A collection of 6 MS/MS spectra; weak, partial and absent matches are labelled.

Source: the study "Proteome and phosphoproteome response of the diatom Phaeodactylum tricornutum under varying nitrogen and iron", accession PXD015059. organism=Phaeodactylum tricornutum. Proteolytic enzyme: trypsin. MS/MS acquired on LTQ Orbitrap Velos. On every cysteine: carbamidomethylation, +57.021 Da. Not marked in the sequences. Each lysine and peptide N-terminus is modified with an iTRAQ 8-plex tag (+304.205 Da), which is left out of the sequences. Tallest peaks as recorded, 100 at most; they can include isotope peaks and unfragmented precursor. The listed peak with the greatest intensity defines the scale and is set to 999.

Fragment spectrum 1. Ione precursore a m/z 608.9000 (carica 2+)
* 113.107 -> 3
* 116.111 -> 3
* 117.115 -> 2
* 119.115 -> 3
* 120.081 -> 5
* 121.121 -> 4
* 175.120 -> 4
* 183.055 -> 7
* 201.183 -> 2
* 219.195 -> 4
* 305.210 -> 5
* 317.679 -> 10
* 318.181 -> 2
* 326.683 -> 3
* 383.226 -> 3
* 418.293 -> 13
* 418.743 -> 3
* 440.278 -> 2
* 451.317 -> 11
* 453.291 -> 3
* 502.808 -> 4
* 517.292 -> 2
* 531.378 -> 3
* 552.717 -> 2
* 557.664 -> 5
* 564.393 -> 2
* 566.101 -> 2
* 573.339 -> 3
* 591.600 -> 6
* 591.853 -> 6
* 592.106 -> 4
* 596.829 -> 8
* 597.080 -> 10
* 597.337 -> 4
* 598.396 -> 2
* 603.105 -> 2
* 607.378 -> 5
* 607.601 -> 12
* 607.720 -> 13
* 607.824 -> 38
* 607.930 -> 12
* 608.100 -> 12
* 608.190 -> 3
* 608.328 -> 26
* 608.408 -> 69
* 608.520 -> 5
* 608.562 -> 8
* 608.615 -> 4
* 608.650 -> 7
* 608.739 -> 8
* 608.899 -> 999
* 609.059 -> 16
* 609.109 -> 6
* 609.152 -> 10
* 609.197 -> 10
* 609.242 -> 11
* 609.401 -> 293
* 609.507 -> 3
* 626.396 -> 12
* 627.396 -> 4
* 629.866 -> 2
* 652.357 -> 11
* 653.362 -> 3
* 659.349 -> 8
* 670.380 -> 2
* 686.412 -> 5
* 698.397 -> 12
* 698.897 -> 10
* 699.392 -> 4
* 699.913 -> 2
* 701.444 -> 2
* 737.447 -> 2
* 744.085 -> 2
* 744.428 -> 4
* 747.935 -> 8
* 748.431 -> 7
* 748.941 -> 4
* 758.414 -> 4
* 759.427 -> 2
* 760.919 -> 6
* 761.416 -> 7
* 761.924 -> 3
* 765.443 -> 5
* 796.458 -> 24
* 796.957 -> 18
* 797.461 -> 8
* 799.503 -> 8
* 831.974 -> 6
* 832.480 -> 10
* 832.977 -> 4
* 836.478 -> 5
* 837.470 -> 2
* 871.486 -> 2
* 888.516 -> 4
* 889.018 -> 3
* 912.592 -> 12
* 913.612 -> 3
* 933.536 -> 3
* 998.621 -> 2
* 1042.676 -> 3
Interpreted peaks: y1 +R (175.120), y5 (573.339), y6 +L (686.412), y7 +L (799.503), b1 +L (418.293), b2 +L (531.378), b7 (1042.676), prec²⁺ (608.899), cleaved tag (305.210), tag reporter (113.107), tag reporter (116.111), tag reporter (117.115), tag reporter (119.115), tag reporter (121.121)
Assignment: LLLGLVER [doubtful]

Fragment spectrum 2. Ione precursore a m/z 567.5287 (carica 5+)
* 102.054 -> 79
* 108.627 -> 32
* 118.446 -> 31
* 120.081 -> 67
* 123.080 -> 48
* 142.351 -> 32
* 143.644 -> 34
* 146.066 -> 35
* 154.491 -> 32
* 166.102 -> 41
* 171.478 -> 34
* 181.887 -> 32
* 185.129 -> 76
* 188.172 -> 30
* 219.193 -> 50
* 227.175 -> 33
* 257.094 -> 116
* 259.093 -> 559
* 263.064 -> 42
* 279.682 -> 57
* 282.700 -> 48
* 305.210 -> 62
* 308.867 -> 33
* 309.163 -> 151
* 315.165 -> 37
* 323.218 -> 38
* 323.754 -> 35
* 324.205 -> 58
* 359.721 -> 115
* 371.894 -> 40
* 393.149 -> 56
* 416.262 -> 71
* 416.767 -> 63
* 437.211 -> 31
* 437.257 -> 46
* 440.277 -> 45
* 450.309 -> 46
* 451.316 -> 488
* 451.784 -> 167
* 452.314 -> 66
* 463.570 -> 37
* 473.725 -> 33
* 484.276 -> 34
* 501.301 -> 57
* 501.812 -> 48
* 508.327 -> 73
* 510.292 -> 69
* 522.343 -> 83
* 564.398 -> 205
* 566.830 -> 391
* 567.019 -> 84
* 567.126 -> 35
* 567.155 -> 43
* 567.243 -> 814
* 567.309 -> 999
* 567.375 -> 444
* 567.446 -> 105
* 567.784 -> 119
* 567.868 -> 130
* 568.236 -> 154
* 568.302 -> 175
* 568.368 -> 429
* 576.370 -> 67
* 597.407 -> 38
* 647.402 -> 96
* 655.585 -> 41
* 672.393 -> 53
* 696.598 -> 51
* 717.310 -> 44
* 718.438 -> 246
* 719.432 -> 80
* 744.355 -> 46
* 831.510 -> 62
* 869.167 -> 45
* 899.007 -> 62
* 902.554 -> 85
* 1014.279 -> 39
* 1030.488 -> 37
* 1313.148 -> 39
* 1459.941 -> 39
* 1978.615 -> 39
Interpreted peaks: no assignments
Assignment: unidentified

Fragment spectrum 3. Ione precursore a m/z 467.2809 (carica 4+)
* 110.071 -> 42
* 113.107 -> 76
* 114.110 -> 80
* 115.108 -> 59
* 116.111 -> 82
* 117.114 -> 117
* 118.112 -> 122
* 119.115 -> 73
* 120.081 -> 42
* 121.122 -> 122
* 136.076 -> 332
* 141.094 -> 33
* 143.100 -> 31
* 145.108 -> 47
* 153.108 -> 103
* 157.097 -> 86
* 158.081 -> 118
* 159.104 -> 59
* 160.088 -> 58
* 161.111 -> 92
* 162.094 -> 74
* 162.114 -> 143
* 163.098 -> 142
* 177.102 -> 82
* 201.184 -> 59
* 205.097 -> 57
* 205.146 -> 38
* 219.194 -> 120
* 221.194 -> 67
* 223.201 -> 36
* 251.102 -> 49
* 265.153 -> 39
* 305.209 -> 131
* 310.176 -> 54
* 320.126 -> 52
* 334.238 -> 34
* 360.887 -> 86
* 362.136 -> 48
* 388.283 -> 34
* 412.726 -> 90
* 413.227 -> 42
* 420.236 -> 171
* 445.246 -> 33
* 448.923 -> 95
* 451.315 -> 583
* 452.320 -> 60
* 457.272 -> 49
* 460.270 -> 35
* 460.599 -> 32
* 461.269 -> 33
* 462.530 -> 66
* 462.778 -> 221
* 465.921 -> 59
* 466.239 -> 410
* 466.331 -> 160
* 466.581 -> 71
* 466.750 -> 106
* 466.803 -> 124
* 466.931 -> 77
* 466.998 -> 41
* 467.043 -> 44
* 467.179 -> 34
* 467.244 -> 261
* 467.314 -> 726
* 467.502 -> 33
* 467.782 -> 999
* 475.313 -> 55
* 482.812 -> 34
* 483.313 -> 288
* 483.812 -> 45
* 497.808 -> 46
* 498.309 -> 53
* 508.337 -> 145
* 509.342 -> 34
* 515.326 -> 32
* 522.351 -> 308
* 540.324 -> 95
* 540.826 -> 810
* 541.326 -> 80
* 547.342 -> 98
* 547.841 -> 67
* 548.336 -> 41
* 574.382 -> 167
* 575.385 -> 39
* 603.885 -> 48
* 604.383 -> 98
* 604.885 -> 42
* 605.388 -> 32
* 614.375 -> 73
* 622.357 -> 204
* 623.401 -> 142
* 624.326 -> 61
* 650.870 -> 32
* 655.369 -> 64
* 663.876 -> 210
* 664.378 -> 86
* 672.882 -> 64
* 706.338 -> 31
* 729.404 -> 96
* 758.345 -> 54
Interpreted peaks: y1 +K (451.315), y2 +A (522.351), y3 +T (623.401), b1 +D (420.236), b3²⁺ +LK (483.313), b4²⁺ +D (540.826), b5²⁺ +Y (622.357), b6²⁺ +T (672.882), y3-H2O (605.388), b6-H2O²⁺ (663.876), prec-H2O⁴⁺ (462.778), immonium Y (136.076), cleaved tag (305.209), tag reporter (113.107), tag reporter (114.110), tag reporter (115.108), tag reporter (116.111), tag reporter (117.114), tag reporter (118.112), tag reporter (119.115), tag reporter (121.122), y1 isotope (452.320), b3²⁺ isotope (483.812), b4²⁺ isotope (541.326), b6-H2O²⁺ isotope (664.378)
Assignment: DLKDYTAK [fairly confident]

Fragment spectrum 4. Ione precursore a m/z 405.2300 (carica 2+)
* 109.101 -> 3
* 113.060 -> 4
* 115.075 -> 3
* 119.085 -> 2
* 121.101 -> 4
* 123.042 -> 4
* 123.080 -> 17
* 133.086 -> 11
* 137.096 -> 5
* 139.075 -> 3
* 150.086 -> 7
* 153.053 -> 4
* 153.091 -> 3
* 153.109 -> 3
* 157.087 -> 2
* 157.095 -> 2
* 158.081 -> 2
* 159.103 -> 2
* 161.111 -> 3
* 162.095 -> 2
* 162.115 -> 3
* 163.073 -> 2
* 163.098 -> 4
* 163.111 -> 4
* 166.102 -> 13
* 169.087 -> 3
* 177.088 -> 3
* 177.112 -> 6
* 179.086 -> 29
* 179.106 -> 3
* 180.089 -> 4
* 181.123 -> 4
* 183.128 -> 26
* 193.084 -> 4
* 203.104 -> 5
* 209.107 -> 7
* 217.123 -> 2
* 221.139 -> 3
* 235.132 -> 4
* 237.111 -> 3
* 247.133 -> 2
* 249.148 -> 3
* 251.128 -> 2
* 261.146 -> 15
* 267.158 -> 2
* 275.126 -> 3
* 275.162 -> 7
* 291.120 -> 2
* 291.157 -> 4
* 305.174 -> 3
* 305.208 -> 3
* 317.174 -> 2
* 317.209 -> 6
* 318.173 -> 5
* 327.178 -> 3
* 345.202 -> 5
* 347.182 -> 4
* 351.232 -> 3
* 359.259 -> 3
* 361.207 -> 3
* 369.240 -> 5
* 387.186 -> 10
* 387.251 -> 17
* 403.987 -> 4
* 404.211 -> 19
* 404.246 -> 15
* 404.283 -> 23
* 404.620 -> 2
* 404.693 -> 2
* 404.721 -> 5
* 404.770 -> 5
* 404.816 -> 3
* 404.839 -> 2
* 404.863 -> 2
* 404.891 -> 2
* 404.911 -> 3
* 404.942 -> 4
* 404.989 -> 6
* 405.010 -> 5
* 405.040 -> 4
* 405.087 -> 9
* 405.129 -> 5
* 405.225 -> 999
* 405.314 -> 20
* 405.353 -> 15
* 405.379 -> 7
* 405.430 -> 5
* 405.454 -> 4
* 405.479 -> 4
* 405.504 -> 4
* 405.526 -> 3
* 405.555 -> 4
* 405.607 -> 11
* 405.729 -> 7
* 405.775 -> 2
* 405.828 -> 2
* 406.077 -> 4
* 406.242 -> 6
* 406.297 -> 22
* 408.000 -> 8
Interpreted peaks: no assignments
Assignment: unidentified

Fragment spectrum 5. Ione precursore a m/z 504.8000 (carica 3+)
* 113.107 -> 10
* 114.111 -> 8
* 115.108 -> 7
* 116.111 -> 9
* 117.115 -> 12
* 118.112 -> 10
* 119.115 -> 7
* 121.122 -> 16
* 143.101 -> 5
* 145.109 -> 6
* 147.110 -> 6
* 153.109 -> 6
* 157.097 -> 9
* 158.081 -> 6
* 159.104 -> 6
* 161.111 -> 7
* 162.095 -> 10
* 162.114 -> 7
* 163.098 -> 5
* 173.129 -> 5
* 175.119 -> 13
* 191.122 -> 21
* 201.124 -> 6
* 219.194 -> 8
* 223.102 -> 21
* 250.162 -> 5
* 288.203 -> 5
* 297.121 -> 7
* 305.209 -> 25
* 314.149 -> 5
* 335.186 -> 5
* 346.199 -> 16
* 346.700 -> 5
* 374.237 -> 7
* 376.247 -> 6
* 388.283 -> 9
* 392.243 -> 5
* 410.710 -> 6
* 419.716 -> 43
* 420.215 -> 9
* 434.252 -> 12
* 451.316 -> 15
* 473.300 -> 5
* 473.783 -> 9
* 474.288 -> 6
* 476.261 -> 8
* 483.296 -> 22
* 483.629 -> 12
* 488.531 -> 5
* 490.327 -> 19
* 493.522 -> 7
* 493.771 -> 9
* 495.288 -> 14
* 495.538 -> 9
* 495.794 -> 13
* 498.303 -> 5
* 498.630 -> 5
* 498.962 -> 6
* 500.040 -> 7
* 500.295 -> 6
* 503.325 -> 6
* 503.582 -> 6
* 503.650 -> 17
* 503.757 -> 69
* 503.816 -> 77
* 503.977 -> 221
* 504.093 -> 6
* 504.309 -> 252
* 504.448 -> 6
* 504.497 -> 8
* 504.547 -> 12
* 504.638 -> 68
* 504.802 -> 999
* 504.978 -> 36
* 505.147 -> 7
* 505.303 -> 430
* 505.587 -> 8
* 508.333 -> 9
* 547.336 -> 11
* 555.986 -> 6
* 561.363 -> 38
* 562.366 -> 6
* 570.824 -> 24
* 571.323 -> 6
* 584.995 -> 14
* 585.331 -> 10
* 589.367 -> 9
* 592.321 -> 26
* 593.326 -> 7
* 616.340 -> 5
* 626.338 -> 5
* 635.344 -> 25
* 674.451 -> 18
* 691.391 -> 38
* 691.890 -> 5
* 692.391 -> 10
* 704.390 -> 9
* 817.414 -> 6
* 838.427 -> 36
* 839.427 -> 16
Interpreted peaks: no assignments
Assignment: no confident match

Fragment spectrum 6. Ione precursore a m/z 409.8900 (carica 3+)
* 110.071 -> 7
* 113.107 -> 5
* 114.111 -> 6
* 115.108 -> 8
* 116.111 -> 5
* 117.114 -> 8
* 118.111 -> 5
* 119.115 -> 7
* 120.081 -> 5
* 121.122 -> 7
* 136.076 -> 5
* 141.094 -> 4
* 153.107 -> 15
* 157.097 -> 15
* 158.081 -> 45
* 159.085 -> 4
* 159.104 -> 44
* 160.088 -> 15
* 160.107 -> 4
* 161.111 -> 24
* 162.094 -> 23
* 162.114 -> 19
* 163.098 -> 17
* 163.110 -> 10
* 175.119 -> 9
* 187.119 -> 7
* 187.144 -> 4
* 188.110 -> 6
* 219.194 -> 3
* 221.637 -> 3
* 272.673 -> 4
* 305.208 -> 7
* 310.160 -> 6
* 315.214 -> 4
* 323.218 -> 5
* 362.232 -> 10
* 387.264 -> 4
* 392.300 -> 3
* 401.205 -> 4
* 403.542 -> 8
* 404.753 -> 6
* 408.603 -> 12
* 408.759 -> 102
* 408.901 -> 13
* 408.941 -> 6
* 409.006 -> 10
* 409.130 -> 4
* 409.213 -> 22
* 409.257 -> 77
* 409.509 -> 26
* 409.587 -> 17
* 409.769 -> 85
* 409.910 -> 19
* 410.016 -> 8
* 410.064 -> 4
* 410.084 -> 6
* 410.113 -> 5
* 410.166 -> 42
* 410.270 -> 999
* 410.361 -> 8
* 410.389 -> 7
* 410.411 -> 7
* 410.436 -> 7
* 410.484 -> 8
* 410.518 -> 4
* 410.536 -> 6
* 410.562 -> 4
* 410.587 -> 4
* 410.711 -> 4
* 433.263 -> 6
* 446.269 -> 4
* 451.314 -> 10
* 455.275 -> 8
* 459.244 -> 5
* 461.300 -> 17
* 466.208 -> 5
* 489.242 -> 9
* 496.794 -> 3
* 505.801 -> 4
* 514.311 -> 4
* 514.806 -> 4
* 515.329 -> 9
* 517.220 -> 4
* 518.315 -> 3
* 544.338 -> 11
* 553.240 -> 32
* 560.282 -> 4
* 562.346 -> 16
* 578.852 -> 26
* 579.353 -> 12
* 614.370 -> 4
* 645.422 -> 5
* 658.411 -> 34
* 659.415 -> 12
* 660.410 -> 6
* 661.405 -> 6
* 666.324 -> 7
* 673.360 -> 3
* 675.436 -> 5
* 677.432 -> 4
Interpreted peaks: y1 +R (175.119), y4 +SM(+15.99)G (466.208), y5 +S (553.240), y6 +I (666.324), b1 +G (362.232), b2 +V (461.300), b3 +T (562.346), b4 +I (675.436), y5-CH4SO (489.242), b3-H2O (544.338), tag reporter (113.107), tag reporter (114.111), tag reporter (115.108), tag reporter (116.111), tag reporter (117.114), tag reporter (118.111), tag reporter (119.115), tag reporter (121.122)
Assignment: GVTISSM(+15.99)GR [leaning]